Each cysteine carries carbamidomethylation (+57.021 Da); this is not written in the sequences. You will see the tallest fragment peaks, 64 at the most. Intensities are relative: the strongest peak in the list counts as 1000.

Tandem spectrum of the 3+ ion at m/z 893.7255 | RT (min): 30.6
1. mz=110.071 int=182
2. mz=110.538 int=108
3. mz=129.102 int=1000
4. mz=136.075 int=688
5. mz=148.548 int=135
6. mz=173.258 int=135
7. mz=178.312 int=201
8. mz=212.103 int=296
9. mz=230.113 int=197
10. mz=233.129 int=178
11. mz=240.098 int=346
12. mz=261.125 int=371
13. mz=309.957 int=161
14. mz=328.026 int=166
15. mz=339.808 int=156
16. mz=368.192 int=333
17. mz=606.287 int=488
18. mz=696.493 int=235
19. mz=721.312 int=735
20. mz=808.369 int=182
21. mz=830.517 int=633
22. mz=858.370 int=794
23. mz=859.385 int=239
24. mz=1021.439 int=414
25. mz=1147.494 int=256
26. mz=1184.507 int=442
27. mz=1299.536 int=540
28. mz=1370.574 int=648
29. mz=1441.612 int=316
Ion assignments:
110.071  imm. H
136.075  imm. Y
230.113  a2
233.129  b4-H2O^2
240.098  b2-H2O
261.125  internal PY
368.192  b3-H2O
606.287  y6
721.312  y7
858.370  y8
1021.439  y9
1147.494  y20^2
1184.507  y10
1299.536  y11
1370.574  y12
1441.612  y13
Peptide: QEKPYIDSNYAADYYHDSEAGSR 90%
PTMs: none
Theoretical neutral mass: 2678.1521 Da
Precursor mass error: +1.0 ppm
Share of listed intensity explained: 66%
Cleavages seen: 9 of 22

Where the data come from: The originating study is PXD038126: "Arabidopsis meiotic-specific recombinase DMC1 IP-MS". The sample originates from Arabidopsis thaliana. Sample details: treatment: anti-FLAG immunoprecipitation. Proteins were cut into peptides with trypsin. Acquisition details: instrument Orbitrap Fusion Lumos, fragmentation HCD.